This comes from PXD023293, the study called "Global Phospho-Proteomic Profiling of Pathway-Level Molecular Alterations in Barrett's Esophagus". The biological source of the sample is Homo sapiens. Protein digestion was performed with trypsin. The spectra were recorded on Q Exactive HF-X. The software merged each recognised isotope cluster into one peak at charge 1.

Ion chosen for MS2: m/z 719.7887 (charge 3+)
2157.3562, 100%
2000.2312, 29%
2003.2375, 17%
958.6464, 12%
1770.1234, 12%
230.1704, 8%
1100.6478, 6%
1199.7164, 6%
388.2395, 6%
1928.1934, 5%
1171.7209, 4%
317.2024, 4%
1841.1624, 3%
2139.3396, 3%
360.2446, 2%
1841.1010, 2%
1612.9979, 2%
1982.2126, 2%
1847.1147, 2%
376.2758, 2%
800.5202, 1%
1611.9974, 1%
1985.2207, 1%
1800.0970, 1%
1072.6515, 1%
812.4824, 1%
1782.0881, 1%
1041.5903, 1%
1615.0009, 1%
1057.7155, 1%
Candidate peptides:
  [+229.1629]-SAPGGGSK[+229.1629]VPQK[+229.1629]K[+229.1629], probability 0.90
Modified residues: a TMT 6/10/11-plex tag on the N-terminus, a TMT 6/10/11-plex tag on K8, a TMT 6/10/11-plex tag on K12 and a TMT 6/10/11-plex tag on K13; Molecular formula: C85[13C]16H173N21[15N]4O25; Calculated monoisotopic mass: 2156.3453 Da; Intensity explained: 70%; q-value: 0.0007; From protein: Nucleophosmin (NPM1, P06748); Protein positions: 143-155; Taxon: Homo sapiens
Labelled peaks:
y1	376.2758
y4	958.6464
y5	1057.7155
y11	1770.1234
y12	1841.1624
b1	317.2024
b2	388.2395
b8	1100.6478
b9	1199.7164
b12	1782.0881
a2	360.2446
a8	1072.6515
a9	1171.7209
parent	2157.3562
intact tag	230.1704